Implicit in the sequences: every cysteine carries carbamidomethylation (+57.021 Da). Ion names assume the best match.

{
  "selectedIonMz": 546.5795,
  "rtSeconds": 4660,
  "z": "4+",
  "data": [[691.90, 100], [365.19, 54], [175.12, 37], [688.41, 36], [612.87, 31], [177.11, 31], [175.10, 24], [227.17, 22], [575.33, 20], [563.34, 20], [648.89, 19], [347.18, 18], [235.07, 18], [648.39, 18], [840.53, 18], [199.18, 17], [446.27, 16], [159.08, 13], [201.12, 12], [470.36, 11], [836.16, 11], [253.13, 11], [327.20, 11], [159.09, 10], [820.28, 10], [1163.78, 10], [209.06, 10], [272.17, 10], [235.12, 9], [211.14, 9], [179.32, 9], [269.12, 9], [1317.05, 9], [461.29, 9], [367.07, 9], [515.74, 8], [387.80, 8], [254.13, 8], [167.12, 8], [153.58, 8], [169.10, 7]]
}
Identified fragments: y1 +R 175.12; y4 +SAL 446.27; y8 840.53; y10 2+ +ER 563.34; y11 2+ +V 612.87; y12 2+ +A 648.39; y13 2+ +S 691.90; b3 +NLH 365.19; b5 +PI 575.33; b6 +L 688.41; b3-H2O 347.18; int SA 159.08; int IL-CO 199.18; int IS 201.12; int PI 211.14; int IL 227.17; int HP 235.12; y12 2+ isotope 648.89
Best match: NLHPILISAVERPLIASALR
Match confidence: 99%
Other possibilities: none found
Modified residues: none | Elemental formula: C99H171N29O26 | Cleavages seen: 10 of 19 | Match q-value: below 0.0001 | Species: Nitrospira moscoviensis | Neutral mass: 2182.289 Da | Residues the ladder does not order: N1-H3, P4-I5, E11-R12, P13-A16, S17-L19

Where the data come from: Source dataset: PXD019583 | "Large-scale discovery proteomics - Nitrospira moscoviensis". The specimen is from Nitrospira moscoviensis. Sample details: run type: fraction series; strain: M-1; genome: NZ_CP011801.1; material: cells; medium: NOB mineral salts medium with nitrite; setting: membrane bioreactor, steady state; extract: soluble protein fraction, high pH reversed-phase fractionated; fraction: high pH fraction 8. The peptides result from digestion with trypsin. Spectrometer: Q Exactive.